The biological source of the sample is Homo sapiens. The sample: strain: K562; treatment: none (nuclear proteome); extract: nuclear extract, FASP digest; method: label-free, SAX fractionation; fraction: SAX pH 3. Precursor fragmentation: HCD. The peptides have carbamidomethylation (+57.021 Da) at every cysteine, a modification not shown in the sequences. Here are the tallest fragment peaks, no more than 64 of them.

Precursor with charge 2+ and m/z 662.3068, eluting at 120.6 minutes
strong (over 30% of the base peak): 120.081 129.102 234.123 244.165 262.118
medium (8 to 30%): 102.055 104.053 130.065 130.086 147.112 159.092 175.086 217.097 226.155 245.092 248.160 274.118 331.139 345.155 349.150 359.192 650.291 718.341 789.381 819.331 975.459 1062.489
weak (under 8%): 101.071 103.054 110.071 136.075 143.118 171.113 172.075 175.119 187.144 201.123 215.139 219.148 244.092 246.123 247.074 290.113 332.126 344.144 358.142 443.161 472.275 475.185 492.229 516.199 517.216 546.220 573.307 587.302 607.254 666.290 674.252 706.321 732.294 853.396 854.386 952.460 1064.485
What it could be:
#1 NFSWAMDLDPK (0.99)
Mods: none | Calculated mass: 1322.5965 Da | Bonds covered: 9 of 10 | Source protein: Cell division cycle protein 27 homolog (CDC27, P30260) | Position in protein: 759-769 | Order not fixed by the main ion series: N1-F2
Fragment matches:
244.165: y2
234.123: a2
120.081: immonium F
262.118: b2
129.102: y1-18
1062.489: y9
789.381: y7
331.139: b3-18
245.092: b2-17
147.112: y1
159.092: immonium W
975.459: y8
718.341: y6
226.155: y2-18
345.155: internal-SWA
274.118: internal-SW
130.086: y1-17
359.192: y3
349.150: b3
104.053: immonium M
472.275: y4
475.185: internal-MDLD
587.302: y5
246.123: internal-SW-28
332.126: b3-17
344.144: internal-DLD
247.074: internal-MD
517.216: b4-18